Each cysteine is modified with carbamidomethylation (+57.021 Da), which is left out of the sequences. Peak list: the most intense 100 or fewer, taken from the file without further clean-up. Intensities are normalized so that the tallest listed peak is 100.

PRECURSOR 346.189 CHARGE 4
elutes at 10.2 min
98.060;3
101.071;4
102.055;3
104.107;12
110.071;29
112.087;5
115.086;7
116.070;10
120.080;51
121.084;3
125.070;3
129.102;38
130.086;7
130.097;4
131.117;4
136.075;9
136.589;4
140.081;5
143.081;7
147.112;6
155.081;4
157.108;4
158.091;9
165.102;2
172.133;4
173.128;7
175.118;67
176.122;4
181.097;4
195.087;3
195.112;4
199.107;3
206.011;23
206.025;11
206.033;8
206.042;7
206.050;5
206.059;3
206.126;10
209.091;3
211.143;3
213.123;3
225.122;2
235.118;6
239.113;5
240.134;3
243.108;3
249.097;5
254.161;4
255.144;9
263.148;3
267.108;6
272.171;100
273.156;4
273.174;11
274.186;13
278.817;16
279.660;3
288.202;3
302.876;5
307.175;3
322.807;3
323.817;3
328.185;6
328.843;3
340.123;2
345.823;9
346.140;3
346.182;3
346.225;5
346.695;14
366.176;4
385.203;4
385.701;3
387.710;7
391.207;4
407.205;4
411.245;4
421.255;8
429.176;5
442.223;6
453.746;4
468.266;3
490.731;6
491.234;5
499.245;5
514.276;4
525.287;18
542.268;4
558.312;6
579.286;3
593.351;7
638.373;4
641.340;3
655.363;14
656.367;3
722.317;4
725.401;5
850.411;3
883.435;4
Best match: FKEHVQNNLPR
Conf.: secure
Next best: none
Theoretical neutral mass: 1380.7262 Da
Matched intensity: 44%
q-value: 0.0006
From protein: Pre-mRNA-processing factor 39 (Prpf39, Q8K2Z2)
Position in protein: 245-255
Organism: Mus musculus
Measured neutral mass: 1380.727 Da
Order not shown by the fragments: F1-H4
What each peak is:
101.071	imm(Q)
102.055	imm(E)
110.071	imm(H)
112.087	imm(R-NH3)
120.080	imm(F)
121.084	imm(F) 13C
136.589	y2(2+)
157.108	y1-H2O
158.091	y1-NH3
175.118	y1
176.122	y1 13C
254.161	y2-H2O
255.144	y2-NH3
272.171	y2
273.174	y2 13C
307.175	y5(2+)
366.176	int EHV
385.203	b6(2+)
385.701	b6(2+) 13C
442.223	b7(2+)
490.731	b8-NH3(2+)
491.234	b8-NH3(2+) 13C
499.245	b8(2+)
514.276	a4
542.268	b4
641.340	b5
883.435	b7

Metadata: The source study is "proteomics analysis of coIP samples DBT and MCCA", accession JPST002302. The sample was prepared from Mus musculus. Recorded for this sample: genotype: wild type; treatment: anti-DBT antibody pull-down. The proteins were cleaved with trypsin. Data were collected with HCD fragmentation on Q Exactive.